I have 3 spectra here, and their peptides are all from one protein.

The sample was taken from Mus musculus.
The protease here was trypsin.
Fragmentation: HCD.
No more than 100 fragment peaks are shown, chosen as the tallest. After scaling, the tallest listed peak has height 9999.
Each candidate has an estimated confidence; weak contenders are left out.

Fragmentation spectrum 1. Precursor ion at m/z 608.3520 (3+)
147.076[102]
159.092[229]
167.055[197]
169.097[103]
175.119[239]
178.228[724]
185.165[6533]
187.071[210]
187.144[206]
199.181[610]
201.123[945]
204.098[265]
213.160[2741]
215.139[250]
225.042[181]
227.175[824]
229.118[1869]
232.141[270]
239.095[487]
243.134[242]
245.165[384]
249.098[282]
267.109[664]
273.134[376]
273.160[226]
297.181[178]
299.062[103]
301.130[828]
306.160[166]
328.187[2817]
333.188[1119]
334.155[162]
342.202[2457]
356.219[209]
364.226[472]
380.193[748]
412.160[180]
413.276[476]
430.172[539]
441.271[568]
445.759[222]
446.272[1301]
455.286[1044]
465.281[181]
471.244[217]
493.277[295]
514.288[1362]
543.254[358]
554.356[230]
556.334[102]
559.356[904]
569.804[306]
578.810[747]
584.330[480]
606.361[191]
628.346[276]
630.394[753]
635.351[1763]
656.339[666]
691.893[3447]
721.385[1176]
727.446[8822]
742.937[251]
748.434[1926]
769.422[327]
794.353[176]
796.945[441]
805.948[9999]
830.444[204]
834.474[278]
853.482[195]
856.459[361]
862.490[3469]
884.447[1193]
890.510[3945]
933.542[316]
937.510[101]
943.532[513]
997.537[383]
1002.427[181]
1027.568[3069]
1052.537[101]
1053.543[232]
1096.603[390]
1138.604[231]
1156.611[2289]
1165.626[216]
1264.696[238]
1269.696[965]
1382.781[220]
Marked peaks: 169.10 [int(PA)], 175.12 [y1], 185.17 [a2], 187.14 [int(IT-28)], 199.18 [int(IL-28)], 201.12 [int(LD-28)], 213.16 [b2], 215.14 [int(IT)], 227.18 [int(IL)], 229.12 [int(LD)], 232.14 [y2], 243.13 [int(LE)], 249.10 [int(EH-18)], 267.11 [int(EH)], 273.13 [int(HY-28)], 301.13 [int(HY)], 328.19 [b3], 333.19 [y3], 342.20 [int(LDI)], 356.22 [int(LLE)], 364.23 [y7(2+)], 380.19 [int(LEH)], 412.16 [int(EHY-18)], 413.28 [a4], 430.17 [int(EHY)], 441.27 [b4], 445.76 [y8(2+)], 446.27 [y4], 455.29 [int(LDIL)], 493.28 [int(LLEH)], 514.29 [y9(2+)], 543.25 [int(LEHY)], 554.36 [b5], 559.36 [y5], 569.80 [y10-18(2+)], 578.81 [y10(2+)], 630.39 [y6], 635.35 [y11(2+)], 691.89 [y12(2+)], 727.45 [y7], 748.43 [y13(2+)], 796.95 [y14-18(2+)], 805.95 [y14(2+)], 853.48 [y15-18(2+)], 862.49 [y15(2+)], 890.51 [y8], 933.54 [b8], 1027.57 [y9], 1096.60 [b9], 1138.60 [y10-18], 1156.61 [y10], 1264.70 [b11], 1269.70 [y11], 1382.78 [y12]
Leading candidate: VLDILLEHYPALITGR
Match confidence: high, 99%

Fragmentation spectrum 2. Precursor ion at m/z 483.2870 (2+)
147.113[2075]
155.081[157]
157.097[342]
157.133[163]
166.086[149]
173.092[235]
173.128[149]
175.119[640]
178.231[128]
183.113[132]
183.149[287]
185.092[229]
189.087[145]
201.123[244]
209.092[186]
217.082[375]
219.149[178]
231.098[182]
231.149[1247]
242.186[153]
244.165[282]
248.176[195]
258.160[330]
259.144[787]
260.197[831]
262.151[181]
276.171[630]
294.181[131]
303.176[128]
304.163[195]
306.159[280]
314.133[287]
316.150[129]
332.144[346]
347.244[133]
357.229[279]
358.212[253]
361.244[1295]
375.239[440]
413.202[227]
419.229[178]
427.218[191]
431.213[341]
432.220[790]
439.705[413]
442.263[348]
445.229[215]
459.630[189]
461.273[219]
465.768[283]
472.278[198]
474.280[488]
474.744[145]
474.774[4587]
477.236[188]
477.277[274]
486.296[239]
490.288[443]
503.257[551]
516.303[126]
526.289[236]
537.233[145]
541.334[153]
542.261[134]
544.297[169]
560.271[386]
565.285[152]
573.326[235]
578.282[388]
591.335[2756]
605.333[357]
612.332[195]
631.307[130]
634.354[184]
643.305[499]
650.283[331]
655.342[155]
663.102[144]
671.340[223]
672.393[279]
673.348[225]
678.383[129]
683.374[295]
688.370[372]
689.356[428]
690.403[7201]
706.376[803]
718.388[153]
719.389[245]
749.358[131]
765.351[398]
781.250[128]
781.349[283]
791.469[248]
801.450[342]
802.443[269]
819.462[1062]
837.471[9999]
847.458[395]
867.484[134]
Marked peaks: 147.11 [y1], 173.13 [int(VT-28)], 183.11 [int(VT-18)], 201.12 [int(VT)], 231.10 [int(TE)], 242.19 [y2-18], 248.18 [a2], 258.16 [b2-18], 259.14 [b2-17], 260.20 [y2], 276.17 [b2], 314.13 [int(TET-18)], 332.14 [int(TET)], 347.24 [a3], 357.23 [b3-18], 358.21 [b3-17], 361.24 [y3], 375.24 [b3], 431.21 [int(VTET)], 445.23 [int(TETL)], 472.28 [y4-18], 474.28 [precursor-18(2+)], 474.77 [precursor-17(2+)], 477.24 [int(FVTE)], 490.29 [y4], 573.33 [y5-18], 591.34 [y5], 605.33 [b5], 672.39 [y6-18], 678.38 [a6], 688.37 [b6-18], 689.36 [b6-17], 690.40 [y6], 706.38 [b6], 791.47 [a7], 801.45 [b7-18], 802.44 [b7-17], 819.46 [b7], 837.47 [y7]
Leading candidate: KFVTETLK
Match confidence: high, 99%

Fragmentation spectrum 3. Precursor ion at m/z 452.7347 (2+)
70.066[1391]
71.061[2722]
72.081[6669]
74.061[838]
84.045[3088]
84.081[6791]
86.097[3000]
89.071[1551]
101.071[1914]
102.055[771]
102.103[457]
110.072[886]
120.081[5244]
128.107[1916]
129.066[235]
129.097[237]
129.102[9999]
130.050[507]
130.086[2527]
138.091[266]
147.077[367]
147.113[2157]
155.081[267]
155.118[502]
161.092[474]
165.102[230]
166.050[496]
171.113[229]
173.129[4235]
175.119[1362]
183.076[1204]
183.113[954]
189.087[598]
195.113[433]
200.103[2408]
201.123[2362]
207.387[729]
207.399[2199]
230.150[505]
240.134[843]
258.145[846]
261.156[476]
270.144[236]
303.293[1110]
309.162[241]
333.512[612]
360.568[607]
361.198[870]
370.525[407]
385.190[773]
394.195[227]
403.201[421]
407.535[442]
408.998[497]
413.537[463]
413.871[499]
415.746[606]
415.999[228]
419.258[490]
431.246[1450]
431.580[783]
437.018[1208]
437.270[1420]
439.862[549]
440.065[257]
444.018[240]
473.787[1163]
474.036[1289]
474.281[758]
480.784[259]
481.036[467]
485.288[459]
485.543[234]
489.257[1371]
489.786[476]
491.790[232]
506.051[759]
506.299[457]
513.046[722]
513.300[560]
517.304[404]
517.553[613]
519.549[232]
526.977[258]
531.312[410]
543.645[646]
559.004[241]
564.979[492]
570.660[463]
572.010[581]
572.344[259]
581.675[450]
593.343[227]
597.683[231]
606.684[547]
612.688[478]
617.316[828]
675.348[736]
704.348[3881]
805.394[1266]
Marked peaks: 72.08 [immonium V], 74.06 [immonium T], 84.05 [immonium Q-17], 101.07 [immonium Q], 173.13 [a2], 175.12 [y1], 183.11 [b2-18], 201.12 [b2], 270.14 [b3-18], 309.16 [y4(2+)], 361.20 [y2], 394.20 [y6-18(2+)], 403.20 [y6(2+)], 489.26 [y3], 617.32 [y4], 704.35 [y5], 805.39 [y6]
Leading candidate: VTSQQWR
Match confidence: high, 99%

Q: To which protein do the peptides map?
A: Testis-expressed protein 10 (Tex10, Q3URQ0).

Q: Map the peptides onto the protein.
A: VLDILLEHYPALITGR (163-178), VTSQQWR (218-224), KFVTETLK (461-468).

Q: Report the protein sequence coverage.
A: They cover 31 of 928 residues (3%).